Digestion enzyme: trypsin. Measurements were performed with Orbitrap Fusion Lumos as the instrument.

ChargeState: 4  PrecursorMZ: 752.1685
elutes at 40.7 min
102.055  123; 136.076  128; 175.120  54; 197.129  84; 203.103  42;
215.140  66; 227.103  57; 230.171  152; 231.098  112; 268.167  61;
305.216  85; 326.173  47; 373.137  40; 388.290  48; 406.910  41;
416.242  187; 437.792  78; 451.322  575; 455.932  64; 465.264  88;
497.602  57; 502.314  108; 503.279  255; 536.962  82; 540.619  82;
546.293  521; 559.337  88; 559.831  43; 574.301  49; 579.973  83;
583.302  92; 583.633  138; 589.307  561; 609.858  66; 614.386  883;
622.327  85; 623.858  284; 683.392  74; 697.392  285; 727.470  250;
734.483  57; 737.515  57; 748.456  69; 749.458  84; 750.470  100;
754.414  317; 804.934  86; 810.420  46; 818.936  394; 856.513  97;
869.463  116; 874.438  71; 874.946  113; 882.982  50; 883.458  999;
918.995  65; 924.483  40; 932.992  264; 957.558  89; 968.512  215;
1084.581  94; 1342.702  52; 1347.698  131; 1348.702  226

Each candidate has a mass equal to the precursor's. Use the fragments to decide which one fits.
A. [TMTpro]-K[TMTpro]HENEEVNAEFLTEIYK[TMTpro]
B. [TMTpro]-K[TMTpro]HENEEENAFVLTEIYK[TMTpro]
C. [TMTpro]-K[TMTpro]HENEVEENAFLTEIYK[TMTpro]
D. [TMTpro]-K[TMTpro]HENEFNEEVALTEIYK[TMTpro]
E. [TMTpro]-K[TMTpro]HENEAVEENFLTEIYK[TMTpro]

D, that is, [TMTpro]-K[TMTpro]HENEFNEEVALTEIYK[TMTpro]. Matching the b and y ions to the spectrum gives 12 for A, 12 for B, 12 for C, 22 for D and 12 for E.

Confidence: 99%
Interpreted peaks:
ion	m/z
y1	451.322
y2	614.386
y3	727.470
y4	856.513
y5	957.558
b1	737.515
b2²⁺	437.792
b3²⁺	502.314
b4²⁺	559.337
b5²⁺	623.858
b5³⁺	416.242
b6²⁺	697.392
b6³⁺	465.264
b7²⁺	754.414
b7³⁺	503.279
b8²⁺	818.936
b8³⁺	546.293
b9²⁺	883.458
b9³⁺	589.307
b10²⁺	932.992
b10³⁺	622.327
b11²⁺	968.512
b8-NH3²⁺	810.420
b9-NH3²⁺	874.946
b10-NH3²⁺	924.483
LT-H2O internal	197.129
TE-CO internal	203.103
LT internal	215.140
TE internal	231.098
ENE internal	373.137
immonium E	102.055
immonium Y	136.076
whole tag	305.216